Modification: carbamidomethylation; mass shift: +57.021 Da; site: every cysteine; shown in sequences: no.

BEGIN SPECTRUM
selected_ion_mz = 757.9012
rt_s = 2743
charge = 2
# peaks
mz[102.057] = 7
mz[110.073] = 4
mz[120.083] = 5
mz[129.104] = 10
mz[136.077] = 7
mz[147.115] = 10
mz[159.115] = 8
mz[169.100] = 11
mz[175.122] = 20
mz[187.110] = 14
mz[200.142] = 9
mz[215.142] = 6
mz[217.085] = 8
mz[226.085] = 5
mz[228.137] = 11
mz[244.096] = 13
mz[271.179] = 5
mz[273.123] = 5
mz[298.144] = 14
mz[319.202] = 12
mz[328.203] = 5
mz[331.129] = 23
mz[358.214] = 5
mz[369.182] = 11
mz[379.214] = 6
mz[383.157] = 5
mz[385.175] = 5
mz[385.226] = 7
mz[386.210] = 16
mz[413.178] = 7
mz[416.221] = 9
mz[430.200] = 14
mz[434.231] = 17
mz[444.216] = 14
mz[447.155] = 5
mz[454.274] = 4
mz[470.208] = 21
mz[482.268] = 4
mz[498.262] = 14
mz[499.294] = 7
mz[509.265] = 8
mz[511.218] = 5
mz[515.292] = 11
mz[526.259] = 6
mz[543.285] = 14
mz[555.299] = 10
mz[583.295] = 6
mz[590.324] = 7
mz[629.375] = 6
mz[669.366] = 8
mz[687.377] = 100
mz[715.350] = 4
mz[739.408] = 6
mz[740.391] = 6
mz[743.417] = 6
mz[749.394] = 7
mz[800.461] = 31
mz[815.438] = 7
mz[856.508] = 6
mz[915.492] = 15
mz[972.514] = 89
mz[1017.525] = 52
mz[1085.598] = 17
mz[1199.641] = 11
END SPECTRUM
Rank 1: VSENLGDLPGVDTAK 0.99
Mods: none
Elemental formula: C64H107N17O25
Calculated monoisotopic mass: 1513.7624 Da
Precursor mass error: +16.8 ppm
Backbone bonds with an ion: 11 of 14
Precursor neutral mass: 1513.788 Da
Peak labels:
  147.115 y1
  319.202 y3
  434.231 y4
  590.324 y6
  687.377 y7
  800.461 y8
  915.492 y9
  972.514 y10
  1085.598 y11
  1199.641 y12
  187.110 b2
  430.200 b4
  543.285 b5
  129.104 y1-H2O
  200.142 y2-H2O
  416.221 y4-H2O
  515.292 y5-H2O
  669.366 y7-H2O
  169.100 b2-H2O
  298.144 b3-H2O
  526.259 b5-NH3
  159.115 a2
  217.085 int SE
  226.085 int EN-H2O
  228.137 int NL
  244.096 int EN
  331.129 int SEN
  369.182 int PGVD
  444.216 int SENL
  102.057 imm. E

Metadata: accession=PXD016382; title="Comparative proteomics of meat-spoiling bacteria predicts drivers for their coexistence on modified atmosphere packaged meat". Conditions of this sample: material: bacterial cells; medium: meat simulation medium; time: exponential growth phase. The peptides result from digestion with trypsin. Acquisition details: instrument Q Exactive HF-X, fragmentation HCD.